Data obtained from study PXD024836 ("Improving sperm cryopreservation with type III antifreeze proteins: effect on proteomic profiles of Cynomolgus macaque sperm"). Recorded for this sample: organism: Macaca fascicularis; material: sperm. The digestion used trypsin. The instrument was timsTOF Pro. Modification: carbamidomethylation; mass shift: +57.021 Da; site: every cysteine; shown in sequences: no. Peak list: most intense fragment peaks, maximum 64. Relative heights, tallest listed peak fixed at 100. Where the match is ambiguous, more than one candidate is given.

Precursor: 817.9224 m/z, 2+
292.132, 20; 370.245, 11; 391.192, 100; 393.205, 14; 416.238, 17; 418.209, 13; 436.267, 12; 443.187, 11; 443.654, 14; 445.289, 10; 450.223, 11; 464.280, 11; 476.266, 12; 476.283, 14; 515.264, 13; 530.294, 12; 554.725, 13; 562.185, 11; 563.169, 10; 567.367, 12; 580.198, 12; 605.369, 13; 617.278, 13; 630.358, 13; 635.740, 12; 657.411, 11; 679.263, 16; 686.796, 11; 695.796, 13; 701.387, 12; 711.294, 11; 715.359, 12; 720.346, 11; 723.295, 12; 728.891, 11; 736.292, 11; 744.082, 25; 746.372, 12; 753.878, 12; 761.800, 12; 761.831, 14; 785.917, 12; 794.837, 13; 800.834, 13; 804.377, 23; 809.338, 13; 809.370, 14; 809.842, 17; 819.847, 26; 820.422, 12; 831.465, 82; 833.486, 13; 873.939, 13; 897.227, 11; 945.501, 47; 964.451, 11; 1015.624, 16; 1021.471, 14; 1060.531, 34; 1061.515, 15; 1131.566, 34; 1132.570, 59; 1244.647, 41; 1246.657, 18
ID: YQVIADNPEGLLFR (0.99)
Monoisotopic mass: 1633.8464 Da
Mass error: -9.9 ppm
Intensity explained: 34%
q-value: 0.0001
Precursor neutral mass: 1633.830 Da
Termini: one end was not made by the enzyme
Order not fixed by the main ion series: Y1-V3, P8-E9, G10-R14
Interpreted peaks: 391.192 b3, 416.238 y7++, 605.369 y5, 804.377 b7, 831.465 y7, 945.501 y8, 1060.531 y9, 1131.566 y10, 1244.647 y11